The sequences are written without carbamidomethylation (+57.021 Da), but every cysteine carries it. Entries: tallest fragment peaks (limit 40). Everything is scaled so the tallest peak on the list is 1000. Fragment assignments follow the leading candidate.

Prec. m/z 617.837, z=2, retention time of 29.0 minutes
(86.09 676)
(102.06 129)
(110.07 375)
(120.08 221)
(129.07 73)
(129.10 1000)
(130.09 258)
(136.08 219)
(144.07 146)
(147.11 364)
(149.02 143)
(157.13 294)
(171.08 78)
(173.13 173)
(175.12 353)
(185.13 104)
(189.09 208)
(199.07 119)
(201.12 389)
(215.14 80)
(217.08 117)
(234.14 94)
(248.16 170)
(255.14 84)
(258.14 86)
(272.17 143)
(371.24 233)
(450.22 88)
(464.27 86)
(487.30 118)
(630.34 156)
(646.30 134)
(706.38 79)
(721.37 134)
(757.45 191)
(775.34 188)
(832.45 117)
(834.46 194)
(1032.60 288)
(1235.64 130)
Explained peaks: {"147.11": "y_1 +K", "248.16": "y_2 +T", "706.38": "y_6", "129.10": "y_1-18", "130.09": "y_1-17", "120.08": "Imm-F"}
Ranking:
  KPTTTPDFVTK (0.90)
Mods: none; Chemical formula: C56H91N13O18; Explained intensity: 25%; Precursor neutral mass: 1233.659 Da

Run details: The material is from Schistosoma mansoni. Recorded for this sample: material: male head; time: adult, 45 days after mouse infection; sex: male. Protease for the digest: trypsin.